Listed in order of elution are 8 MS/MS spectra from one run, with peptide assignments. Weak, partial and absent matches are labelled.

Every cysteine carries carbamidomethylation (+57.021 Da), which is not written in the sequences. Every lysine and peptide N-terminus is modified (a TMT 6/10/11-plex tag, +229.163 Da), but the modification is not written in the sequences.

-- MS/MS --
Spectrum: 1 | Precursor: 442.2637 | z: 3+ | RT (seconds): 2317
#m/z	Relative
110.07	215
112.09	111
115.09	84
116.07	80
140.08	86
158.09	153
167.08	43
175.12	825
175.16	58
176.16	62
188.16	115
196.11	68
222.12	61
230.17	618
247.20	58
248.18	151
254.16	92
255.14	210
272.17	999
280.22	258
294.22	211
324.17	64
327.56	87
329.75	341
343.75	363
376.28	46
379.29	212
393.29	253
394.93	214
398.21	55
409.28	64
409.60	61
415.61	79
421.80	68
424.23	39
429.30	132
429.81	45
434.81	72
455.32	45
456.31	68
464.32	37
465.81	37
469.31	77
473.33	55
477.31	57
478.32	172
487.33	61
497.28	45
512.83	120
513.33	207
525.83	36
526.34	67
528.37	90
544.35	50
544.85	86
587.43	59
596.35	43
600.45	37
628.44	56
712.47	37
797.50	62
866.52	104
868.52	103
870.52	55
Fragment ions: y1 (175.12), y2 (272.17), b1 (587.43), b1++ (294.22), b2++ (343.75), b3++ (393.29), y1-NH3 (158.09), y2-H2O (254.16), y2-NH3 (255.14), b4-H2O++ (434.81), b5-H3PO4++ (478.32), p-H3PO4+++ (409.60), imm. R-NH3 (112.09), intact tag (230.17)
Top candidate: KVVTS(+79.97)PR (85%); or KVVT(+79.97)SPR (10%)

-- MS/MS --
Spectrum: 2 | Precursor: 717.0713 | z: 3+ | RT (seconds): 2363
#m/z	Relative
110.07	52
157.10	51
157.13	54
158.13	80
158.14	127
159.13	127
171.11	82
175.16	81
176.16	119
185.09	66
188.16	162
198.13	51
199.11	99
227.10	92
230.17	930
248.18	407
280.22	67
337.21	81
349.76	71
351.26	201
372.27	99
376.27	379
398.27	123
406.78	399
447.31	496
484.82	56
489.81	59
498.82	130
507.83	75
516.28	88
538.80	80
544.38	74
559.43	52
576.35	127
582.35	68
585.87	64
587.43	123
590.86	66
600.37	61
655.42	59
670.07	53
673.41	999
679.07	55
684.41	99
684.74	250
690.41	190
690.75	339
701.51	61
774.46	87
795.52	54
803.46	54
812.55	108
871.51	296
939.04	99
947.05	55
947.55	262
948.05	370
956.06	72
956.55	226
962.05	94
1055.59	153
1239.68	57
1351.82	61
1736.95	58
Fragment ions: y1 (376.27), y2 (447.31), y3 (576.35), y4 (673.41), y4++ (337.21), y5 (774.46), y6 (871.51), y8 (1055.59), y10 (1239.68), b1 (587.43), b2++ (372.27), b3-H3PO4 (812.55), b3-H3PO4++ (406.78), b5-H3PO4++ (498.82), b5-H2O++ (538.80), b7-H3PO4++ (590.86), a1 (559.43), p-H3PO4+++ (684.41), intact tag (230.17)
Top candidate: KRS(+79.97)PSPSPTPEAK (98%)

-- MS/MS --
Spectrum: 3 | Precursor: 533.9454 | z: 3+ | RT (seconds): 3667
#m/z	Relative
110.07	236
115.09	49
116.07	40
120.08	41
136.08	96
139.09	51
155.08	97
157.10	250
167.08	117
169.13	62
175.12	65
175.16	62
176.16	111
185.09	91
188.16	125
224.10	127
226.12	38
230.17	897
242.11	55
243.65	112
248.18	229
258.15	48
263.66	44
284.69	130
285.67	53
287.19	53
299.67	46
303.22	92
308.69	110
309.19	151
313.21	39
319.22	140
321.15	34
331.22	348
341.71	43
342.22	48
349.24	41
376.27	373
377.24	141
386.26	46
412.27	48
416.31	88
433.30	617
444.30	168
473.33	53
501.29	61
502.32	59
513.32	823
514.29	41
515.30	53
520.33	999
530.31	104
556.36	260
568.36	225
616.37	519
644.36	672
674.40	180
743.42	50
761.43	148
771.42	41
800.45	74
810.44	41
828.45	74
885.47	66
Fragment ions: y1 (376.27), y2 (433.30), y3 (520.33), y4++ (309.19), y5 (674.40), y6 (761.43), b1 (331.22), b2 (444.30), y3-H2O (502.32), y6-H2O (743.42), b3-H3PO4 (513.32), b4-H3PO4 (644.36), b6-H3PO4 (828.45), b7-H3PO4 (885.47), a1 (303.22), a2 (416.31), p-H3PO4+++ (501.29), internal GP (155.08), internal PS-CO (157.10), internal PS-H2O (167.08), internal PS (185.09), internal PSG-H2O (224.10), internal PSG (242.11), intact tag (230.17)
Top candidate: TLS(+79.97)MPSGPSGK (99%)

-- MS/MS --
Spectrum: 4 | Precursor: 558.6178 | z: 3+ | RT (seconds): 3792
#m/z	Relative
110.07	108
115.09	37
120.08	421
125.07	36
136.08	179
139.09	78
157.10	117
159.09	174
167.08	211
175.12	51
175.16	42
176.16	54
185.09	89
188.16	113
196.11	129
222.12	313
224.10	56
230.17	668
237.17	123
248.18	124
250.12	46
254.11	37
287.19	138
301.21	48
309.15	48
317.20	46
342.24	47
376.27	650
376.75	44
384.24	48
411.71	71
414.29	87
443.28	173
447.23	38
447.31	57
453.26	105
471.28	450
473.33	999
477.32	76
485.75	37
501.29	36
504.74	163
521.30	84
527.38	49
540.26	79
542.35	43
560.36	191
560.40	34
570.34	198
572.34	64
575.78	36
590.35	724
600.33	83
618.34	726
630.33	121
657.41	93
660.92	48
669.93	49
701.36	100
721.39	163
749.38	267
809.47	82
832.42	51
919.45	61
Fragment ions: y1 (376.27), y2 (473.33), y2++ (237.17), y3 (560.36), y4 (657.41), b1 (287.19), b2 (384.24), b3 (471.28), b4 (618.34), b5 (749.38), y3-H2O (542.35), b3-H2O (453.26), b4-H2O (600.33), b6-H2O (832.42), b7-H3PO4 (919.45), a3 (443.28), a4 (590.35), a5 (721.39), internal PS-CO (157.10), internal PS-H2O (167.08), internal PS (185.09), imm. F (120.08), intact tag (230.17)
Top candidate: GPSFMTS(+79.97)PSPK (70%); or GPSFMT(+79.97)SPSPK (25%)

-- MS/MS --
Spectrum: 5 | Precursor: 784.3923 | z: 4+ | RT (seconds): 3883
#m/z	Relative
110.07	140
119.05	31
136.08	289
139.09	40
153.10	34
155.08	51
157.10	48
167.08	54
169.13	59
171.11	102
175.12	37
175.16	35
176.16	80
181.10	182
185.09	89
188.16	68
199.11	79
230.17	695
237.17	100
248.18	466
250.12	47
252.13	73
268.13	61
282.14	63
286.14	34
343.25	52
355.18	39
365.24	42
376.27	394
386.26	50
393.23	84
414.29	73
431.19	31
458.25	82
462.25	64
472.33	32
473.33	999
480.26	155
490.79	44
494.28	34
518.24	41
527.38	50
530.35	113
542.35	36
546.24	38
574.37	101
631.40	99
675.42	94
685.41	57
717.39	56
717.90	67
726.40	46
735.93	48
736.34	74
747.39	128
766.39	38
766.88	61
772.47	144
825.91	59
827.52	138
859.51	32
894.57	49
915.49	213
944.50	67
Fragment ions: y1 (376.27), y2 (473.33), y2++ (237.17), y3 (574.37), y4 (675.42), y5 (772.47), y6 (859.51), b1 (393.23), b2 (480.26), b2-H2O (462.25), b5-H3PO4 (747.39), b9-H3PO4++ (726.40), b9-H2O++ (766.39), b9-NH3++ (766.88), a1 (365.24), internal SP-CO (157.10), internal SP-H2O (167.08), internal PT-CO (171.11), internal PT-H2O (181.10), internal SP (185.09), internal PT (199.11), internal SPT-H2O (268.13), internal SPT (286.14), imm. Y (136.08), intact tag (230.17)
Top candidate: YSPTS(+79.97)PKYSPTS(+79.97)PTYSPTTPK (30%); or YSPTSPKYS(+79.97)PTS(+79.97)PTYSPTTPK (15%); or YSPTS(+79.97)PKYS(+79.97)PTSPTYSPTTPK (10%); or YSPT(+79.97)SPKYSPTS(+79.97)PTYSPTTPK (10%)

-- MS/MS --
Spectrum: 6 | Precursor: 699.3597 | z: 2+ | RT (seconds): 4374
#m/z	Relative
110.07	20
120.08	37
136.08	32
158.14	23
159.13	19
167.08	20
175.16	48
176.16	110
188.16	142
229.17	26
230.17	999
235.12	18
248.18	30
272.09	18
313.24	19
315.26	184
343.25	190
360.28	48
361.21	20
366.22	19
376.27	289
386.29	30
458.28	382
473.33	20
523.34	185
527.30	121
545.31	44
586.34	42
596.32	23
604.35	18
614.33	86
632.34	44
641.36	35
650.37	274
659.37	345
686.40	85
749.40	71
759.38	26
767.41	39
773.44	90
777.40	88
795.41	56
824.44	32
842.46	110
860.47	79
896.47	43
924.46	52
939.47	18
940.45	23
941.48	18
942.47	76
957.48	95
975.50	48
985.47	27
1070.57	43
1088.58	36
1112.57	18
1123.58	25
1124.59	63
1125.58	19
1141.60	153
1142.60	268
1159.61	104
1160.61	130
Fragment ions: y1 (376.27), y2 (523.34), y3 (686.40), y4 (773.44), b1 (343.25), b2 (458.28), y5-H3PO4 (842.46), y6-H3PO4 (957.48), b3-H3PO4 (527.30), b4-H3PO4 (614.33), b5-H3PO4 (777.40), b6-H3PO4 (924.46), a1 (315.26), p-H3PO4++ (650.37), imm. F (120.08), imm. Y (136.08), intact tag (230.17)
Top candidate: LDS(+79.97)SYFK (80%); or LDSS(+79.97)YFK (15%)

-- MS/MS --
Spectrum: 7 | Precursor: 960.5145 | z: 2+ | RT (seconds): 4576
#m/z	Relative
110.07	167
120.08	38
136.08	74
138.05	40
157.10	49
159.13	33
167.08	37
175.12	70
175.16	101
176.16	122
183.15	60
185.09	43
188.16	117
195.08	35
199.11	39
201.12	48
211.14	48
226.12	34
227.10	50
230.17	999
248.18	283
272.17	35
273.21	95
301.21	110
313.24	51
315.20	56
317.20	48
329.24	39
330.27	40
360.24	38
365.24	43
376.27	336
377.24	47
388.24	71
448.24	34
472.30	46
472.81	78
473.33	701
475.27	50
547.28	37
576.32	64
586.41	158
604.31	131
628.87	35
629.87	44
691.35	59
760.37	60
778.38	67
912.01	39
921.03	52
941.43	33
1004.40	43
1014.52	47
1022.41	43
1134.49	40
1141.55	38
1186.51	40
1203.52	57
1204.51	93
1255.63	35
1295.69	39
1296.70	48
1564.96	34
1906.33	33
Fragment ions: y1 (376.27), y2 (473.33), y3 (586.41), b1 (301.21), b2 (388.24), b3 (475.27), b4 (604.31), b5 (691.35), b6 (778.38), b8 (1134.49), b6-H2O (760.37), b9-H2O (1203.52), a1 (273.21), a2 (360.24), a4 (576.32), imm. Y (136.08), intact tag (230.17)
Top candidate: ASSESSY(+79.97)LSILPK (85%); or ASSESSYLS(+79.97)ILPK (10%)

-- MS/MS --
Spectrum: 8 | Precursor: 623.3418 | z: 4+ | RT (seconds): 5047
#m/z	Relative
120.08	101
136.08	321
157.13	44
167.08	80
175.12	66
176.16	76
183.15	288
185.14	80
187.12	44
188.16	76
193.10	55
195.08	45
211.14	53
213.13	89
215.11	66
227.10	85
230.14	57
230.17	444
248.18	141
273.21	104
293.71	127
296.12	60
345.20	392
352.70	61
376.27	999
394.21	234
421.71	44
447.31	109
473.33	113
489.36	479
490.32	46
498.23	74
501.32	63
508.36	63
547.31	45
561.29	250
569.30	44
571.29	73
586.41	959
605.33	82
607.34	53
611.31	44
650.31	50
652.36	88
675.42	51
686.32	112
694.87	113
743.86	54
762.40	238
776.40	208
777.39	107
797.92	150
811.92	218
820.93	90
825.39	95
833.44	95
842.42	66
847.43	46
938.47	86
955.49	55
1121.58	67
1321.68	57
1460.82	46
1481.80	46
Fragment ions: y1 (376.27), y2 (489.36), y3 (586.41), y3++ (293.71), b1 (345.20), b3 (571.29), b4 (686.32), b5 (842.42), b5++ (421.71), b6 (955.49), b11++ (743.86), b12++ (825.39), b6-NH3 (938.47), b8-H3PO4 (1121.58), b8-H3PO4++ (561.29), b11-H3PO4++ (694.87), b12-H3PO4++ (776.40), b13-H3PO4++ (811.92), b14-H3PO4++ (847.43), internal IP-CO (183.15), internal IP (211.14), internal PE (227.10), internal PEDR (498.23), internal PEDRI (611.31), imm. Y (136.08), intact tag (230.17)
Top candidate: DPEDRIPS(+79.97)PLGYAAIPIK (99%)

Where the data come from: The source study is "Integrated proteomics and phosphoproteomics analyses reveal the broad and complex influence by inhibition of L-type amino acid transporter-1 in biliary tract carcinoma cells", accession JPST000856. Source organism: Homo sapiens. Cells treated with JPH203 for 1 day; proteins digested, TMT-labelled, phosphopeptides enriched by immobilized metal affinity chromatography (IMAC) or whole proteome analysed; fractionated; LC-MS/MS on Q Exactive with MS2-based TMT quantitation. Sample conditions: strain: KKU-213; material: biliary tract cancer cells; extract: IMAC phosphopeptide enrichment. Digest: trypsin. Instrument of acquisition: Q Exactive.